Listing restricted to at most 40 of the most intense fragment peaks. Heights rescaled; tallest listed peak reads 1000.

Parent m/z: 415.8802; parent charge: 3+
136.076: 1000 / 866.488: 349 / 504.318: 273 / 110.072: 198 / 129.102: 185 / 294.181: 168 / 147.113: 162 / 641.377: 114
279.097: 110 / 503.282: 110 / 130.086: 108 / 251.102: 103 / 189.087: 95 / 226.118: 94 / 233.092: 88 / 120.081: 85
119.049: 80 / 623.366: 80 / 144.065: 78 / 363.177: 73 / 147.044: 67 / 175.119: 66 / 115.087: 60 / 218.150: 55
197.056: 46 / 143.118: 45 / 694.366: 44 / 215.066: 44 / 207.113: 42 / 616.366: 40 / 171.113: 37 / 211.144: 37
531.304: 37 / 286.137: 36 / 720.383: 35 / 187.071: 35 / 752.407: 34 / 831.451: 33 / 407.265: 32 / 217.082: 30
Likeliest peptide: YDTPQHPIFK [0.99]
Precursor mass error: -0.2 ppm
Bonds covered: 7 of 9
Observed mass: 1244.619 Da
Order not shown by the fragments: Y1-D2, P4-Q5
Ions assigned: immonium H at 110.072; immonium F at 120.081; y1-H2O at 129.102; y1-NH3 at 130.086; immonium Y at 136.076; y1 at 147.113; internal DT-CO at 189.087; internal PI at 211.144; internal DT at 217.082; internal PQ at 226.118; a2 at 251.102; b2 at 279.097; y2 at 294.181; internal PQH at 363.177; y3 at 407.265; y4 at 504.318; y5 at 641.377; internal PQHPIF at 720.383; y6-NH3 at 752.407; y7 at 866.488

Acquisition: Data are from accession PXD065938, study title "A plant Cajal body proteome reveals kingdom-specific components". The sample comes from Nicotiana benthamiana. Recorded for this sample: material: leaf; extract: streptavidin-enriched biotinylated proteins; treatment: biotin labelling; method: Q Exactive HF, top7; pooled peak list. Protease used: trypsin. Peaks come from MaxQuant's processed lists, in which most multiply charged fragments are given as 1+.